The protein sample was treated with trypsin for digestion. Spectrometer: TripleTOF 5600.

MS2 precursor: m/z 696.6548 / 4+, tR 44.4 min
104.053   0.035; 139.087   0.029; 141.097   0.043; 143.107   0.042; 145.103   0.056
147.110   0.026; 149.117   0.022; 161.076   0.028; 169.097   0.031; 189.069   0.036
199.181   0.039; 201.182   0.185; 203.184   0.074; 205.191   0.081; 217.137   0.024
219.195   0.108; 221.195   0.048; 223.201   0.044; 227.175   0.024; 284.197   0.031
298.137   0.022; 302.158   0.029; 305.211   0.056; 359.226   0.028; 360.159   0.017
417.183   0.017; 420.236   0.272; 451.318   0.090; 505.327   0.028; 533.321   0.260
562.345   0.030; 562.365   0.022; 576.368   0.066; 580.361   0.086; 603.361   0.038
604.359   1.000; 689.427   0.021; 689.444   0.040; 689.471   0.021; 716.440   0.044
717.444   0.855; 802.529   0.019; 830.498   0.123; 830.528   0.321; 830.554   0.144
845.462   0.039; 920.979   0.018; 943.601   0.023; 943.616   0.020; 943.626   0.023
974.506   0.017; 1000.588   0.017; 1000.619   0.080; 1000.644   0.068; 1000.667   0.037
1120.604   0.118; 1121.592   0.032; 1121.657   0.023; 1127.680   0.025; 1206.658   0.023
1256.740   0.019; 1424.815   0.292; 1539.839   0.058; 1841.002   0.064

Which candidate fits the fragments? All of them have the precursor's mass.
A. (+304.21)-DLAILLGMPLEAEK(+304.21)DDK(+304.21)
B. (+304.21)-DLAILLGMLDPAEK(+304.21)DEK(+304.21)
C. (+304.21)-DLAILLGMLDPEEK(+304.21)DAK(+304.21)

(+304.21)-DLAILLGMLDPAEK(+304.21)DEK(+304.21) (B).

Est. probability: 99%
Identified fragments:
451.318 → y(1)+
580.361 → y(2)+
1127.680 → y(4)+
1256.740 → y(5)+
1424.815 → y(7)+
1539.839 → y(8)+
1841.002 → y(11)+
420.236 → b(1)+
533.321 → b(2)+
604.359 → b(3)+
717.444 → b(4)+
830.528 → b(5)+
943.616 → b(6)+
1000.644 → b(7)+
562.345 → y(2)-H2O+
505.327 → a(2)+
576.368 → a(3)+
689.444 → a(4)+
802.529 → a(5)+
161.076 → int. GM-CO
169.097 → int. PA
189.069 → int. GM
199.181 → int. IL-CO
227.175 → int. IL
284.197 → int. LLG
298.137 → int. PAE
360.159 → int. MLD
417.183 → int. GMLD
845.462 → int. PAEK(+304.21)D
974.506 → int. PAEK(+304.21)DE
104.053 → Imm-M
305.211 → tag ion